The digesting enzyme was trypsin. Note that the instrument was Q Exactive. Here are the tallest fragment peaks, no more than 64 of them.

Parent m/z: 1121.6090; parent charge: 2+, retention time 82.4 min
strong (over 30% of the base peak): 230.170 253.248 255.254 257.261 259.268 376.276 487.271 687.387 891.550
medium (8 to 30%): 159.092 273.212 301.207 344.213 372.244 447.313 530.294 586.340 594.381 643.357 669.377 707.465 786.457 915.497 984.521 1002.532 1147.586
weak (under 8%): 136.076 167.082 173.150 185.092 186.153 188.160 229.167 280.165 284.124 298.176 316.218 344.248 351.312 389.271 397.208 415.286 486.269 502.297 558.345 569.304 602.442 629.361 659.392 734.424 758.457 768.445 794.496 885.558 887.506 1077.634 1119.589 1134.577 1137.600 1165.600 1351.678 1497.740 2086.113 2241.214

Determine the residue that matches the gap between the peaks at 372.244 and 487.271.
The residue matching the gap of 115.027 is aspartate (D), residue mass 115.027.

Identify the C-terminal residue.
Lysine, i.e. K.

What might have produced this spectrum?
(+229.16)-AADVTVESYWPSLFAK(+229.16)
Probability correct: 0.99

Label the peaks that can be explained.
{"imm Y": 136.076, "imm W": 159.092, "internal-PS-H2O": 167.082, "internal-PS": 185.092, "tag ion": 230.170, "a1": 273.212, "internal-PSL-H2O": 280.165, "internal-PSL": 298.176, "b1": 301.207, "a2": 344.248, "b2": 372.244, "y1": 376.276, "y2": 447.313, "b3": 487.271, "a4": 558.345, "b4": 586.340, "y3": 594.381, "a5": 659.392, "b5-H2O": 669.377, "b5": 687.387, "y4": 707.465, "a6": 758.457, "b6-H2O": 768.445, "b6": 786.457, "y5": 794.496, "a7": 887.506, "y6": 891.550, "b7": 915.497, "b8-H2O": 984.521, "b8": 1002.532, "y7": 1077.634, "a9": 1137.600, "b9-H2O": 1147.586, "b9": 1165.600, "b10": 1351.678}

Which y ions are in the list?
y1, y2, y3, y4, y5, y6 and y7.

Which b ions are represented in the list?
b1, b2, b3, b4, b5, b6, b7, b8, b9 and b10.

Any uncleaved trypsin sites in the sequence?
No missed sites.